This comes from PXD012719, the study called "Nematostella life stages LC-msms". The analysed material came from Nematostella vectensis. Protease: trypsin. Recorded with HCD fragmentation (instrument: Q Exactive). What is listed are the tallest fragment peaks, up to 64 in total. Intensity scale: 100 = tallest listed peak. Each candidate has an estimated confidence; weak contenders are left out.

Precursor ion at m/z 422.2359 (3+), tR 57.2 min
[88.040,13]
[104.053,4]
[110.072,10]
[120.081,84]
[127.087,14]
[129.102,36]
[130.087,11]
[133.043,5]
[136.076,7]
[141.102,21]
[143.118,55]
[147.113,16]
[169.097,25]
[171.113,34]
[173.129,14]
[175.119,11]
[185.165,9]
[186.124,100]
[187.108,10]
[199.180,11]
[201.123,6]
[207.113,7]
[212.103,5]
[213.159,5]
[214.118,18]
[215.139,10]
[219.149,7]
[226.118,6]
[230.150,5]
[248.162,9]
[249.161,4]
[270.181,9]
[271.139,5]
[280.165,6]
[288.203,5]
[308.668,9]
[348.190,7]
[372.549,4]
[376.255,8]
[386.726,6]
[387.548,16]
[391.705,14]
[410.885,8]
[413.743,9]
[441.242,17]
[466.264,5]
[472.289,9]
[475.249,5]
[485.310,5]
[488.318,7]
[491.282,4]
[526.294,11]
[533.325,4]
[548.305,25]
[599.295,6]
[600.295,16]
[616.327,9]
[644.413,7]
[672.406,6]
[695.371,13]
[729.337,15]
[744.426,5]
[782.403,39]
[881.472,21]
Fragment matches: 147.11 [y1], 248.16 [y2], 376.26 [y3], 491.28 [y4], 548.31 [y5], 695.37 [y6], 348.19 [y6^2], 782.40 [y7], 391.71 [y7^2], 881.47 [y8], 441.24 [y8^2], 526.29 [y10^2], 214.12 [b2], 271.14 [b3], 129.10 [y1-18], 130.09 [y1-17], 230.15 [y2-18], 466.26 [b5-17], 186.12 [a2], 143.12 [int GI-28], 169.10 [int VS-18], 171.11 [int GI], 185.17 [int IV-28], 187.11 [int VS], 213.16 [int IV], 270.18 [int VGI], 88.04 [imm(D)], 120.08 [imm(F)]
ID: NVGIVSFGDKTK
Conf.: 0.99
Modifications: none; Formula: C56H93N15O18; Intensity explained: 67%; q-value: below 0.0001; Source protein: ATP synthase subunit gamma (NEMVEDRAFT_v1g239595, A7RNI6); Location: 123-134; Species: Nematostella vectensis; Order taken from the database: N1-V2